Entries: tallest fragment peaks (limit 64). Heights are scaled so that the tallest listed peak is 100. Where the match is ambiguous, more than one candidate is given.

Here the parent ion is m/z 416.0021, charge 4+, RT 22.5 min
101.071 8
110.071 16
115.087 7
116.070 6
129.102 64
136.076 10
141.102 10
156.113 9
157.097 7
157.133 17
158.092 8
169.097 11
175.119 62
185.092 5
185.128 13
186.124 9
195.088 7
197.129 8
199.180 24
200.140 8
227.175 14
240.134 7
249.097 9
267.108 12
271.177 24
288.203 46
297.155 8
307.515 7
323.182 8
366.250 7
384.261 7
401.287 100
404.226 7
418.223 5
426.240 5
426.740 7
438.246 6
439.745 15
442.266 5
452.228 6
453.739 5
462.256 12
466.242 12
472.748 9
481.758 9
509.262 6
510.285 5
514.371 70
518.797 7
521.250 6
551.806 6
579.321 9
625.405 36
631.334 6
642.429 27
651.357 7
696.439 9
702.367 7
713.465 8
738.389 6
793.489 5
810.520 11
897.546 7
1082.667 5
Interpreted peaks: [(101.071, "imm Q"), (110.071, "imm H"), (141.102, "internal PA-CO"), (157.097, "internal SP-CO"), (157.133, "a2"), (158.092, "y1-NH3"), (169.097, "internal PA"), (175.119, "y1"), (185.092, "internal SP"), (185.128, "b2"), (186.124, "internal GK"), (195.088, "internal HG"), (199.180, "internal IL-CO"), (200.140, "internal AK"), (227.175, "internal IL"), (249.097, "internal EH-H2O"), (267.108, "internal EH"), (271.177, "y2-NH3"), (288.203, "y2"), (297.155, "internal PAQ"), (323.182, "internal HGK"), (384.261, "y3-NH3"), (401.287, "y3"), (426.240, "b8 2+"), (442.266, "b4"), (452.228, "internal KEHG"), (466.242, "internal AKEH"), (510.285, "b10 2+"), (514.371, "y4"), (579.321, "b5"), (625.405, "y5-NH3"), (642.429, "y5"), (696.439, "y6-NH3"), (713.465, "y6"), (793.489, "y7-NH3"), (810.520, "y7"), (897.546, "y8"), (1082.667, "y10")]
Sequence: IAKEHGKSPAQILIR
Posterior probability: 99%
Molecular formula: C74H129N23O20; Precursor error: +0.5 ppm; Cleavages seen: 11 of 14; Measured neutral mass: 1659.979 Da; Order not shown by the fragments: I1-A2, K3-E4, G6-K7

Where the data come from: The sample: run type: standard. Fragmentation was done with HCD. The sample consists of synthetic peptides.